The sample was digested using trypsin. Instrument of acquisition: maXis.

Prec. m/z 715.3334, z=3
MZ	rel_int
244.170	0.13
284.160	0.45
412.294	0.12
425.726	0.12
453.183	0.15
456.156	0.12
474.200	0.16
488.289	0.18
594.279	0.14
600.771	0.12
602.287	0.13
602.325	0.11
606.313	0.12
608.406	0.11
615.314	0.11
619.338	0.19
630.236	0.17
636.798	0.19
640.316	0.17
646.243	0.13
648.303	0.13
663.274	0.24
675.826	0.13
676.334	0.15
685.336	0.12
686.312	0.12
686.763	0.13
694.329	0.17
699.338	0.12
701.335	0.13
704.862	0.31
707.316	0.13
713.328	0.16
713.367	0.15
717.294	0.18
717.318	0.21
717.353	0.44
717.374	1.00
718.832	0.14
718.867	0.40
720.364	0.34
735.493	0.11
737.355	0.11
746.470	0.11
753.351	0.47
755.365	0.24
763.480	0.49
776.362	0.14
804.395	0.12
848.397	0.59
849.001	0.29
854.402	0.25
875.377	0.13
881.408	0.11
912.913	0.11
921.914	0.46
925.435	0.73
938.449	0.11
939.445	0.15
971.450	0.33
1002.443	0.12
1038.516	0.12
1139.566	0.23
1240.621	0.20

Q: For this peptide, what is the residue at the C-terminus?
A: R, that is, arginine.

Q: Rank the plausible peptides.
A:
#1 TTVM(+15.99)SGSSHTTLATNTESFR [near certain, 99%]

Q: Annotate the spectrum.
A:
- b3-H2O, 284.160
- b13-H2O^2, 636.798
- y6, 753.351
- y16^2, 848.397
- y7, 854.402
- y17-H2O^2, 912.913
- y17^2, 921.914
- y8, 925.435
- y18-CH4SO^2, 939.445
- y18^2, 971.450
- y9, 1038.516
- y10, 1139.566
- y11, 1240.621